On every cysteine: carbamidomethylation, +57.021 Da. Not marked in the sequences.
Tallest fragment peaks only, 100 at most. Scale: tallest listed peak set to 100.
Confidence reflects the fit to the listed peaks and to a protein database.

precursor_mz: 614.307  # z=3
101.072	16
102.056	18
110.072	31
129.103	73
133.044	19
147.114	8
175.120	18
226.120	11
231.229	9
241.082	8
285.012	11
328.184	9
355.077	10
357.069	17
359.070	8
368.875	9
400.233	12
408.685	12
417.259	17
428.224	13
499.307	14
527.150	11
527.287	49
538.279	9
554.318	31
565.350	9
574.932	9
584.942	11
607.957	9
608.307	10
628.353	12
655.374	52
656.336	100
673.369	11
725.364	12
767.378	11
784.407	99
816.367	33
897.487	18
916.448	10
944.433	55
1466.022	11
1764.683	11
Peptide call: GDRVVECQLETHNRK (99%)
Modifications: only the fixed ones
Molecular formula: C74H125N27O26S
Theoretical neutral mass: 1839.9010 Da
Intensity explained: 74%
Cleavages seen: 10 of 14
From protein: Serine/threonine-protein kinase WNK1 (WNK1, Q9H4A3)
Location: 1129-1143
Residues the ladder does not order: G1-V4, N13-R14
Fragment ions: 656.336 b6+, 784.407 y6+, 129.103 y1-H2O+, 944.433 b8+, 655.374 y5+, 527.287 b5+, 816.367 b7+, 110.072 imm H, 554.318 y4+, 133.044 imm C(cam), 102.056 imm E, 897.487 y7+, 417.259 y3+, 101.072 imm Q, 428.224 b4+, 408.685 b7++, 400.233 y3-NH3+, 767.378 y6-NH3+, 608.307 prec-H2O+++, 328.184 y5++, 147.114 y1+

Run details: Source species: Homo sapiens. The peptides result from digestion with trypsin. Precursors were fragmented using HCD.